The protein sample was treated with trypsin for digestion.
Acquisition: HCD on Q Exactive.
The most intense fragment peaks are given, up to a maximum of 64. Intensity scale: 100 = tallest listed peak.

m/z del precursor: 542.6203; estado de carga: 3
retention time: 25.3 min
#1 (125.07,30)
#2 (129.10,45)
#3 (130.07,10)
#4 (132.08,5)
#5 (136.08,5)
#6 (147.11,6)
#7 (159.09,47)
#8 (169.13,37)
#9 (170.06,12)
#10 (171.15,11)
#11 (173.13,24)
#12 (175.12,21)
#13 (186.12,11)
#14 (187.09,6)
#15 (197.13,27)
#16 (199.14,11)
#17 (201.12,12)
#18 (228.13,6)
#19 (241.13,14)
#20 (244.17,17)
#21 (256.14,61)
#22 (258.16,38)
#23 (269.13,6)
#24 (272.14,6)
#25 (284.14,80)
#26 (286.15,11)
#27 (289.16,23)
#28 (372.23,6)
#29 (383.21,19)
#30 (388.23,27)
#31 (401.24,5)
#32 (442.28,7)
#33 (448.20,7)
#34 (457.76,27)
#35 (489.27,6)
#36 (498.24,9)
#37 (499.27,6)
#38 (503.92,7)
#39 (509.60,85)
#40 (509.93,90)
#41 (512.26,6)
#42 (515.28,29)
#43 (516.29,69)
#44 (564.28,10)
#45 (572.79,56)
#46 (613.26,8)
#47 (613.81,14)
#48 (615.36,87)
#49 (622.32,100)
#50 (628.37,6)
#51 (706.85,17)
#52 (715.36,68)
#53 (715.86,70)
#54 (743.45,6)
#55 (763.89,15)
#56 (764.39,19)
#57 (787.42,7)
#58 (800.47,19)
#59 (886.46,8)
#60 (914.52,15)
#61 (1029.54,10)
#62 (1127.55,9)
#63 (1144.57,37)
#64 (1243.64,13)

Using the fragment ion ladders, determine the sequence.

Since the precursor at m/z 542.6203 has charge 3+, its neutral mass is 1624.839 Da.

y ions: C-terminus first, starting mass water plus a proton (19.018):
y1 175.12: +156.10 = R
y2 289.16: +114.04 = N
y3 388.23: +99.07 = V
y4 516.29: +128.06 = Q
y5 615.36: +99.07 = V
y6 743.45: +128.09 = K
y7 800.47: +57.02 = G
y8 914.52: +114.05 = N
y9 1029.54: +115.02 = D
y10 1144.57: +115.03 = D
y11 1243.64: +99.07 = V
Gap from the last y ion to MH+: 382.21 = a gap, not read here

b fragments, read from the N-terminus, starting with one proton (1.007):
b2 197.13: +196.12 = a gap, perhaps P + V
b3 383.21: +186.08 = W

The steps fix <gap 196.12>WVDDNGKVQVNR, where a mass stands for residues that they leave open.

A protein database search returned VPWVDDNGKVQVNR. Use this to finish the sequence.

Gap 196.12 -> VP (196.121)
Its calculated mass is 1624.832 Da, and the precursor gives 1624.839.

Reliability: very high, 99%
Matched peaks:
  159.09 immonium W
  169.13 a2
  175.12 y1
  186.12 internal GK
  197.13 b2
  228.13 internal VQ
  256.14 internal PW-CO
  258.16 internal WV-CO
  272.14 y2-NH3
  284.14 internal PW
  286.15 internal WV
  289.16 y2
  372.23 y6++
  383.21 b3
  388.23 y3
  457.76 y8++
  498.24 internal PWVD
  499.27 y4-NH3
  509.60 y13+++
  509.93 y13+++ isotope
  515.28 y9++
  516.29 y4
  564.28 y10-NH3++
  572.79 y10++
  613.26 internal PWVDD
  613.81 y11-NH3++
  615.36 y5
  622.32 y11++
  706.85 y12-NH3++
  715.36 y12++
  715.86 y12++ isotope
  743.45 y6
  763.89 y13++
  764.39 y13++ isotope
  800.47 y7
  914.52 y8
  1029.54 y9
  1127.55 y10-NH3
  1144.57 y10
  1243.64 y11